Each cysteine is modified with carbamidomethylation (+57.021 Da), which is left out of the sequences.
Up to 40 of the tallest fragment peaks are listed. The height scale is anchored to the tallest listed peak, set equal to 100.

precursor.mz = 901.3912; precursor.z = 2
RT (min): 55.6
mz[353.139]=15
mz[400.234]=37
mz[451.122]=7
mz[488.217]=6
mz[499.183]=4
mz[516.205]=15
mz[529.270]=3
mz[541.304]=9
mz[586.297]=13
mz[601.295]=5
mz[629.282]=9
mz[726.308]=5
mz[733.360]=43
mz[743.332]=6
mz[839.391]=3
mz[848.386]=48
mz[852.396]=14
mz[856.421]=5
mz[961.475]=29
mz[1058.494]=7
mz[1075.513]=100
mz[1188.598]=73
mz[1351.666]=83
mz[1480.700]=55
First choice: S[+79.9663]PGEYINIDFGEPGAR
Chance of being right: 99%
Competing matches: -
Formula: C76H113N20O29P
Calculated mass: 1800.7720 Da
Intensity explained: 90%
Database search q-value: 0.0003
Protein match: Insulin receptor substrate 2 (IRS2, Q9Y4H2)
Protein positions: 915-930
Species: Homo sapiens
Observed mass: 1800.768 Da
Peak labels: [(1075.513, "y10"), (1351.666, "y12"), (1188.598, "y11"), (1480.700, "y13"), (848.386, "y8"), (733.360, "y7"), (400.234, "y4"), (961.475, "y9"), (516.205, "b5-H3PO4"), (852.396, "prec-H3PO4++"), (586.297, "y6"), (1058.494, "y10-NH3"), (451.122, "b4"), (743.332, "b7-H3PO4"), (856.421, "b8-H3PO4"), (529.270, "y5")]

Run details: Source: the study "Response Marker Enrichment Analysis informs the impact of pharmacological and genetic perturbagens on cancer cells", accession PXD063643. The sample material stems from Homo sapiens. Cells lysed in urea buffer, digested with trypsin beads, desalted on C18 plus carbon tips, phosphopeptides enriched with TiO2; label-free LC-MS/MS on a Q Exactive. Experimental condition: strain: P31/FUJ; material: acute myeloid leukaemia cell line cells; health: acute myeloid leukaemia; treatment: cytarabine; dose: 2 µM; time: 2 h; extract: phosphopeptide enrichment (TiO2). Enzymatic digestion was performed using trypsin. The spectra were recorded on Q Exactive.